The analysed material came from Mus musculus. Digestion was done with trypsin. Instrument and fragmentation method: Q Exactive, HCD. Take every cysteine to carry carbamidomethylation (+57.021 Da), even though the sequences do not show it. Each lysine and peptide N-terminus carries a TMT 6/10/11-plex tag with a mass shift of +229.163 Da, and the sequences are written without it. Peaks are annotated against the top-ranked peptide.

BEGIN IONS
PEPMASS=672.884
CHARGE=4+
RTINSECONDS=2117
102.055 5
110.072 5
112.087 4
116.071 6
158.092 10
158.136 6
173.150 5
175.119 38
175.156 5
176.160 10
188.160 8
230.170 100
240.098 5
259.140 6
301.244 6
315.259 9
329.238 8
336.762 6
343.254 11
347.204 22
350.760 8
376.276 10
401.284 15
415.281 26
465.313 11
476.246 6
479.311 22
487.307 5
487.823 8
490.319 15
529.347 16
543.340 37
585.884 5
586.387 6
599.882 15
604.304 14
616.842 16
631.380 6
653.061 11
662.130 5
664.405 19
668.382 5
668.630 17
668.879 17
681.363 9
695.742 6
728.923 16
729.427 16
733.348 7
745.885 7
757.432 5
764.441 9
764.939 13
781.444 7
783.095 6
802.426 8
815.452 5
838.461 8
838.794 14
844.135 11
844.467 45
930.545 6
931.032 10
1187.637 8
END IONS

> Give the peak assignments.
102.055 = imm(E), 112.087 = imm(R-NH3), 158.092 = y1-NH3+, 175.119 = y1+, 230.170 = tag ion, 259.140 = y2-NH3+, 315.259 = a1+, 343.254 = b1+, 347.204 = y3+, 350.760 = b2++, 415.281 = b3++, 476.246 = y4+, 479.311 = b4++, 487.307 = KE internal, 543.340 = b5++, 599.882 = b6++, 604.304 = y5+, 616.842 = y9++, 664.405 = b7++, 668.382 = p-H2O++++, 668.630 = p-NH3++++, 668.879 = p-NH3++++ 13C, 681.363 = y10++, 695.742 = b12+++, 728.923 = b8++, 729.427 = b8++ 13C, 733.348 = y6+, 745.885 = y11++, 764.441 = b9++, 764.939 = b9++ 13C, 781.444 = b14+++, 802.426 = y12++

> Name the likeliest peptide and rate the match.
LKEQQLEEAAKEQEATR
Confidence: almost certain, 99%

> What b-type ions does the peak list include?
b1, b2, b3, b4, b5, b6, b7, b8, b9, b12 and b14.